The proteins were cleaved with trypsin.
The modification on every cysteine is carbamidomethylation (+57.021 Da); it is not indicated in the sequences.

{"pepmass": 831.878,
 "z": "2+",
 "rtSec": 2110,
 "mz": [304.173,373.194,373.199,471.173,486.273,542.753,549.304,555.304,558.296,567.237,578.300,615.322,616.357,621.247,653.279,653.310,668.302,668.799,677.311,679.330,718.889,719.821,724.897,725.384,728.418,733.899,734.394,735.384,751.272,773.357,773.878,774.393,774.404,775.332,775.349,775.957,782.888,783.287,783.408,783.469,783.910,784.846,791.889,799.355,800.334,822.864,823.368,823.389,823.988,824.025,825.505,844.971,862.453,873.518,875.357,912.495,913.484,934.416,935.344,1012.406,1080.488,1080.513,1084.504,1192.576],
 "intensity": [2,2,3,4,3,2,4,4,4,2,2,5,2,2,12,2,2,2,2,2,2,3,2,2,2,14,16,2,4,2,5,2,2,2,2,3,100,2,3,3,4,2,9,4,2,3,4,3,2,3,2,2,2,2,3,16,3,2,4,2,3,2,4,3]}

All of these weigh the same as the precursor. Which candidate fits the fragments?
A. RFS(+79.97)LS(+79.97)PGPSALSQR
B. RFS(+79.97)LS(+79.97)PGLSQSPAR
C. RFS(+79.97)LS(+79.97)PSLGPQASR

Best fit: C
Matched b and y ions by option: 5 for A, 6 for B and 9 for C.

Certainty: very high
Peak identities:
ion	m/z
b2	304.17
b3-H3PO4	373.20
b3	471.17
b4-H3PO4	486.27
y5	558.30
b4-NH3	567.24
y6	615.32
b5-H3PO4	653.28
y7	728.42
b5	751.27
prec-H3PO4++	782.89
prec-H2O++	822.86
prec-NH3++	823.37
y9	912.50
b7	935.34
y11	1192.58